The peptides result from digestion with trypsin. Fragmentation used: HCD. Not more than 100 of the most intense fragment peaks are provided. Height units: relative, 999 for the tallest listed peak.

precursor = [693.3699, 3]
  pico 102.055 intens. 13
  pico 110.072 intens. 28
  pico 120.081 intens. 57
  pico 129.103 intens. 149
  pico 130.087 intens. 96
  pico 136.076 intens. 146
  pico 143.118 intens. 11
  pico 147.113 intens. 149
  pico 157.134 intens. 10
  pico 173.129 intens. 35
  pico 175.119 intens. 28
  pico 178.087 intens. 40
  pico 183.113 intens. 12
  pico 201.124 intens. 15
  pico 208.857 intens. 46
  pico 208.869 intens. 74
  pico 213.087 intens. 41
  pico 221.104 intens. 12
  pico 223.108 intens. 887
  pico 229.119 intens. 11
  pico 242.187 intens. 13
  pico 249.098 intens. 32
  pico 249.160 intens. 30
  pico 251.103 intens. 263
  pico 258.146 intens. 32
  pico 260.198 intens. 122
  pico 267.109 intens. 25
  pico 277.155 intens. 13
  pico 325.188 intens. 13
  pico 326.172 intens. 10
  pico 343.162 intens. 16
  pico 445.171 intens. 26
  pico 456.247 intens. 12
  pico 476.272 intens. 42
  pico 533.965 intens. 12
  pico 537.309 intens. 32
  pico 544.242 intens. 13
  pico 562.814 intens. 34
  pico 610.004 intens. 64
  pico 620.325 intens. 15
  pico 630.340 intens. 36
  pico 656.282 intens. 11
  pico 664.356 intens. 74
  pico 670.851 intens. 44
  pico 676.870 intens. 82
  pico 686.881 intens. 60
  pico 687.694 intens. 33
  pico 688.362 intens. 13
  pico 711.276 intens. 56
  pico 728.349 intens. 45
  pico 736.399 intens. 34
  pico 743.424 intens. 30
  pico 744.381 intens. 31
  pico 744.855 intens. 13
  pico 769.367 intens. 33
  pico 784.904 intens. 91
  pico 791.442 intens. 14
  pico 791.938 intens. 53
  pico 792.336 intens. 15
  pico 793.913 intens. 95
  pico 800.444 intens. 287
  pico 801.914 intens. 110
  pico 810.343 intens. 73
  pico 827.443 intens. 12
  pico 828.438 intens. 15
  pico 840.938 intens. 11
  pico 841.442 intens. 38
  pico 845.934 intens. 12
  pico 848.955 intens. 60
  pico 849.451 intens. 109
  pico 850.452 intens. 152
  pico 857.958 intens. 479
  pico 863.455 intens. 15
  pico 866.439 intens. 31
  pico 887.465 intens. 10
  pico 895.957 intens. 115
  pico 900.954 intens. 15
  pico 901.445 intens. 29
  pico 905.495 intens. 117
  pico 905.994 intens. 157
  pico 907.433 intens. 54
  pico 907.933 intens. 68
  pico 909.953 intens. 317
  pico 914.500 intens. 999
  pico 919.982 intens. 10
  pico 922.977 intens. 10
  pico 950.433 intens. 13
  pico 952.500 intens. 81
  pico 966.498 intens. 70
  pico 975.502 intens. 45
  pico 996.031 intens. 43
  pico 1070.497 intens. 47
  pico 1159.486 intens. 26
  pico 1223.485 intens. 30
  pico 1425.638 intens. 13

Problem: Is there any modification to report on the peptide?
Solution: Negative.

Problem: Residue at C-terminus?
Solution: K, lysine.

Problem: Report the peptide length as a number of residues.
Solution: The peptide is 18 residues long.

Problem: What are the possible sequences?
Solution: SYLDNILGERGRLDSELK
Probability correct: 0.99

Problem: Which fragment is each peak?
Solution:
102.055: immonium E
129.103: y1-H2O
130.087: y1-NH3
136.076: immonium Y
147.113: y1
201.124: internal-LD-CO
223.108: a2
229.119: internal-LD
242.187: y2-H2O
249.160: internal-YL-CO
251.103: b2
260.198: y2
277.155: internal-YL
343.162: internal-LDN
456.247: internal-LDNI
476.272: y4
537.309: y9^2
610.004: y16^3
630.340: y11^2
664.356: y17^3
686.881: y12^2
687.694: parent-NH3^3
743.424: y13^2
791.442: y14-H2O^2
791.938: y14-NH3^2
800.444: y14^2
801.914: b14^2
848.955: y15-H2O^2
849.451: y15-NH3^2
857.958: y15^2
900.954: b16-H2O^2
901.445: b16-NH3^2
905.495: y16-H2O^2
905.994: y16-NH3^2
909.953: b16^2
914.500: y16^2
966.498: b17^2
996.031: y17^2